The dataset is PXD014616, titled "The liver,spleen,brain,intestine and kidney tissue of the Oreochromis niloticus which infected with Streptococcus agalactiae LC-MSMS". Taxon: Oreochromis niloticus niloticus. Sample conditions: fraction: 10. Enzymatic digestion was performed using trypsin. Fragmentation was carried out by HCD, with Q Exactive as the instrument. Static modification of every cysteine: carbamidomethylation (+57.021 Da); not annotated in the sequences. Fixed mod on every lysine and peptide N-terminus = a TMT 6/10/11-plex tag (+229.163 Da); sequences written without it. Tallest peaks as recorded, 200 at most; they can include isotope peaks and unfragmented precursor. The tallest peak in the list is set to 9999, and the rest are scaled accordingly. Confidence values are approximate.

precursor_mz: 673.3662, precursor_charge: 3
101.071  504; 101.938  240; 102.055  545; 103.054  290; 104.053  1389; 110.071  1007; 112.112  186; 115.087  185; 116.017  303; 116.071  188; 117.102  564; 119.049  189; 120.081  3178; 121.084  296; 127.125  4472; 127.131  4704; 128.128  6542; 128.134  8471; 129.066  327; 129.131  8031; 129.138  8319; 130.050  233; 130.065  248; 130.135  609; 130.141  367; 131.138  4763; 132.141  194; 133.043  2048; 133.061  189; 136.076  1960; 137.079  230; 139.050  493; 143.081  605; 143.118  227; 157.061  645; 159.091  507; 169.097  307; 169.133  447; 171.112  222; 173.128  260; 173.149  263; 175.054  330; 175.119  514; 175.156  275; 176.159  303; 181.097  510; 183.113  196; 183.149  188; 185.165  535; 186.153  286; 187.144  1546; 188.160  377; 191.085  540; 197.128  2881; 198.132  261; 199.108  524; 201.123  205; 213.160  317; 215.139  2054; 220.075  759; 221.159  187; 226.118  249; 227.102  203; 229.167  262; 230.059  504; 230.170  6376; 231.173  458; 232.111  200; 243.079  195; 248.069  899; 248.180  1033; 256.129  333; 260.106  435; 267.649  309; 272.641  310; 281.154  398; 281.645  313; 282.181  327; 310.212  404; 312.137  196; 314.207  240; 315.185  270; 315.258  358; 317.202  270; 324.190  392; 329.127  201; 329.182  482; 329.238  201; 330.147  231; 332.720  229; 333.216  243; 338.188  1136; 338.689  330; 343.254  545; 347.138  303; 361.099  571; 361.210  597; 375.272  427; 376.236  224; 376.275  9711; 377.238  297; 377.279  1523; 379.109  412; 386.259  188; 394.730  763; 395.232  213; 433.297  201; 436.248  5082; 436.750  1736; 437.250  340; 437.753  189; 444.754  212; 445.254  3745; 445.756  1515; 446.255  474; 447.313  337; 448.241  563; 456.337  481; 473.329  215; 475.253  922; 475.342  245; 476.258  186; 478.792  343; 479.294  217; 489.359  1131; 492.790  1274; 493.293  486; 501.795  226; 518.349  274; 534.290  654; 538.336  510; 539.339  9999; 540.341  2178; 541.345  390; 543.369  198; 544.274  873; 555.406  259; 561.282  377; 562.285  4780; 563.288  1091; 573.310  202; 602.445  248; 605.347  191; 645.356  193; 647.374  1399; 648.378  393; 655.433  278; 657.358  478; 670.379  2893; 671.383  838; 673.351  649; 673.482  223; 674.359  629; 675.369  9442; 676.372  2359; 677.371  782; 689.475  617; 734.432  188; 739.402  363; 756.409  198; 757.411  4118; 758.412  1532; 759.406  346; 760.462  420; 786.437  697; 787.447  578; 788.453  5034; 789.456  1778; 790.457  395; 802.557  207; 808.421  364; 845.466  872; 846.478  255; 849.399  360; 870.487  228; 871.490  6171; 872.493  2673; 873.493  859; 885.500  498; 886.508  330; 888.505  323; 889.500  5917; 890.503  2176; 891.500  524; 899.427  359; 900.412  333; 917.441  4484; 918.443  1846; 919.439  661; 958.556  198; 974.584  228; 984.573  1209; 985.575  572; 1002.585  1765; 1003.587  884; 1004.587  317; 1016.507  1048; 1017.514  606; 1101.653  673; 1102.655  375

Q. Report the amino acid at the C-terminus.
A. Lysine, K.

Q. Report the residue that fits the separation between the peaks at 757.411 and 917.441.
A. Difference 160.030, in line with cysteine (C) with carbamidomethylation (residue mass 160.031).

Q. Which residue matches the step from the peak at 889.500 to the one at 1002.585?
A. The step is 113.085; leucine or isoleucine (L/I) has residue mass 113.084 and matches it.

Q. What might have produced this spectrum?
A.
* MNSLITLVCSMYK (firm)

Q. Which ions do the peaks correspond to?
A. 104.053 [imm M], 127.125 [reporter], 127.131 [reporter], 128.128 [reporter], 128.134 [reporter], 129.131 [reporter], 129.138 [reporter], 130.135 [reporter], 130.141 [reporter], 131.138 [reporter], 132.141 [reporter 13C], 133.043 [imm C(cam)], 136.076 [imm Y], 137.079 [imm Y 13C], 173.128 [int. SL-CO], 183.113 [int. SL-H2O], 185.165 [int. LV-CO], 187.144 [int. IT-CO], 197.128 [int. IT-H2O], 198.132 [int. IT-H2O 13C], 201.123 [int. SL], 213.160 [int. LV], 215.139 [int. IT], 220.075 [int. CS-CO], 230.059 [int. CS-H2O], 230.170 [whole tag], 231.173 [whole tag 13C], 232.111 [int. VC-CO], 248.069 [int. CS], 260.106 [int. VC], 314.207 [int. SLI], 329.127 [int. VCS-H2O], 333.216 [a1], 347.138 [int. VCS], 361.099 [int. CSM-H2O], 361.210 [b1], 376.275 [y1], 377.279 [y1 13C], 379.109 [int. CSM], 475.253 [b2], 476.258 [b2 13C], 534.290 [a3], 539.339 [y2], 540.341 [y2 13C], 541.345 [y2 13C2], 544.274 [b3-H2O], 562.285 [b3], 563.288 [b3 13C], 647.374 [a4], 648.378 [a4 13C], 657.358 [b4-H2O], 670.379 [y3], 671.383 [y3 13C], 675.369 [b4], 676.372 [b4 13C], 677.371 [b4 13C2], 739.402 [y4-H2O], 757.411 [y4], 758.412 [y4 13C], 760.462 [a5], 788.453 [b5], 789.456 [b5 13C], 790.457 [b5 13C2], 871.490 [b6-H2O], 872.493 [b6-H2O 13C], 873.493 [b6-H2O 13C2], 889.500 [b6], 890.503 [b6 13C], 891.500 [b6 13C2], 899.427 [y5-H2O], 900.412 [y5-NH3], 917.441 [y5], 918.443 [y5 13C], 919.439 [y5 13C2], 974.584 [a7], 984.573 [b7-H2O], 985.575 [b7-H2O 13C], 1002.585 [b7], 1003.587 [b7 13C], 1004.587 [b7 13C2], 1016.507 [y6], 1017.514 [y6 13C], 1101.653 [b8], 1102.655 [b8 13C]

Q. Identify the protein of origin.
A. Gamma-interferon-inducible lysosomal thiol reductase (ifi30a, A0A669BKN1), residues 219 to 231 (not unique: other genes encoding it, 1).

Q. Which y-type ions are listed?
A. y1, y2, y3, y4, y5 and y6.

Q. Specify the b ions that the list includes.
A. b1, b2, b3, b4, b5, b6, b7 and b8.